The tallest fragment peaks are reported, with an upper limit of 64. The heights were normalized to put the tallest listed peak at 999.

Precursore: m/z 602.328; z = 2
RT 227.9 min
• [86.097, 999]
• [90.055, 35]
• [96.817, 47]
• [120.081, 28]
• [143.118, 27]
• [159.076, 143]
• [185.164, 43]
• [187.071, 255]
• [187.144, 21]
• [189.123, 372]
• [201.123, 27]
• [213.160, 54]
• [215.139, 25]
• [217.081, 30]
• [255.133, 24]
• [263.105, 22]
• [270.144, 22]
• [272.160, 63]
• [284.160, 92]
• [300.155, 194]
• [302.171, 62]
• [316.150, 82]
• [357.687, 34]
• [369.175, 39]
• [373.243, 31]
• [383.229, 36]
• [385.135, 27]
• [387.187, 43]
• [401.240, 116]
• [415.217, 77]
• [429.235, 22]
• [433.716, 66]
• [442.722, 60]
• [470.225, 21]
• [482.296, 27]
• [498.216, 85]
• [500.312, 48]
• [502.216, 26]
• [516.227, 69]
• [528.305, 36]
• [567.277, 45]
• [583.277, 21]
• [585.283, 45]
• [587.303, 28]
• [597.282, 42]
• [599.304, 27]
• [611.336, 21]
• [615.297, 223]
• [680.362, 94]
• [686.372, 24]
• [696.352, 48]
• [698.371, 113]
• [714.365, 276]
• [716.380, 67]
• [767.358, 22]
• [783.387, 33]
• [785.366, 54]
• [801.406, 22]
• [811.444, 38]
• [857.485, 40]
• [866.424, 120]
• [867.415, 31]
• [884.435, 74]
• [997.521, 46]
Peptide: DAISEVVSTLVA 99%
Mods: none
Formula: C52H90N12O20
Theoretical neutral mass: 1202.6394 Da
Explained intensity: 74%
Precursor neutral mass: 1202.641 Da
Order not fixed by the main ion series: D1-A2, S8-L10
Explained peaks: 90.055 (y1), 189.123 (y2), 187.071 (b2), 300.155 (b3), 387.187 (b4), 516.227 (b5), 615.297 (b6), 714.365 (b7), 369.175 (b4-H2O), 498.216 (b5-H2O), 597.282 (b6-H2O), 696.352 (b7-H2O), 783.387 (b8-H2O), 884.435 (b9-H2O), 997.521 (b10-H2O), 159.076 (a2), 272.160 (a3), 587.303 (a6), 686.372 (a7), 185.164 (int. LV-CO), 187.144 (int. TL-CO), 201.123 (int. IS), 213.160 (int. LV), 215.139 (int. TL), 217.081 (int. SE), 284.160 (int. STL-H2O), 302.171 (int. STL), 316.150 (int. SEV), 401.240 (int. VSTL), 415.217 (int. SEVV), 429.235 (int. ISEV), 86.097 (immonium L/I)

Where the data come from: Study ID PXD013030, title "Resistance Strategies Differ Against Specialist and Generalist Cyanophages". Digestion: trypsin. Mass spectrometer: Q Exactive. Fragmentation method: HCD.